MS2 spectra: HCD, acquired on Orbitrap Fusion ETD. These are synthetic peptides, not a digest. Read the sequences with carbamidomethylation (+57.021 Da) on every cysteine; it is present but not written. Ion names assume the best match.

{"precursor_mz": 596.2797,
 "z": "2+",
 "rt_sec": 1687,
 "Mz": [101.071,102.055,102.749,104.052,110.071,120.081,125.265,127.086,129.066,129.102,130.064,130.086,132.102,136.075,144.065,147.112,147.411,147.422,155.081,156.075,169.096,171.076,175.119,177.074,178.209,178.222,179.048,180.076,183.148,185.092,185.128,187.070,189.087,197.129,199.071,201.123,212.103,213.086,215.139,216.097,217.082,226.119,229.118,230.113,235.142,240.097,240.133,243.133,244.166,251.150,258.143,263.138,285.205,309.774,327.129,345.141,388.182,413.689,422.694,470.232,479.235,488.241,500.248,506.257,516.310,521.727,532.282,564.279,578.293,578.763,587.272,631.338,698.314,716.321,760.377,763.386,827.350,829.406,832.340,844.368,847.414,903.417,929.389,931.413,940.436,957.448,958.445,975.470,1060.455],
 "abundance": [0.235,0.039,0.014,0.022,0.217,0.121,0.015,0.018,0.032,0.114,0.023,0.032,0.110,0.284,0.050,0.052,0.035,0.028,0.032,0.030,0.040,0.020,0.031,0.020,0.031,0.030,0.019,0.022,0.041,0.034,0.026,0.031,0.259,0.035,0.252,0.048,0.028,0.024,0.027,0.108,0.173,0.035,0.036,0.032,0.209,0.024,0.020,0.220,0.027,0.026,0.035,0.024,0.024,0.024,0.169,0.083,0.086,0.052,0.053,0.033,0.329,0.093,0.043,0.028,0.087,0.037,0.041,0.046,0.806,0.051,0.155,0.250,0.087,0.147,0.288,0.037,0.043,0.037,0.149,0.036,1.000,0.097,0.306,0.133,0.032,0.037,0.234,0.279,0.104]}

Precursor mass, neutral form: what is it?
Subtract 1.00728 from the m/z and multiply the result by 2: 1190.545 Da.

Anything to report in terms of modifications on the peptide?
Negative.

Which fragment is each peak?
132.102 = y1 +L | 516.310 = y4 +RVE | 631.338 = y5 +D | 760.377 = y6 +E | 847.414 = y7 +S | 975.470 = y8 +Q | 488.241 = y8^2+ | 217.082 = b2 +DT | 345.141 = b3 +Q | 832.340 = b7 | 931.413 = b8 +V | 1060.455 = b9 +E | 243.133 = y2-H2O | 829.406 = y7-H2O | 957.448 = y8-H2O | 958.445 = y8-NH3 | 479.235 = y8-H2O^2+ | 199.071 = b2-H2O | 327.129 = b3-H2O | 521.727 = b9-H2O^2+ | 189.087 = a2 | 903.417 = a8 | 587.272 = parent-H2O^2+ | 201.123 = VE-CO internal | 212.103 = TQ-H2O internal | 216.097 = QS internal | 229.118 = VE internal | 230.113 = TQ internal | 500.248 = EDRV internal | 101.071 = Imm-Q | 102.055 = Imm-E

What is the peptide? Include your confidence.
DTQSEDRVEL, probability 0.99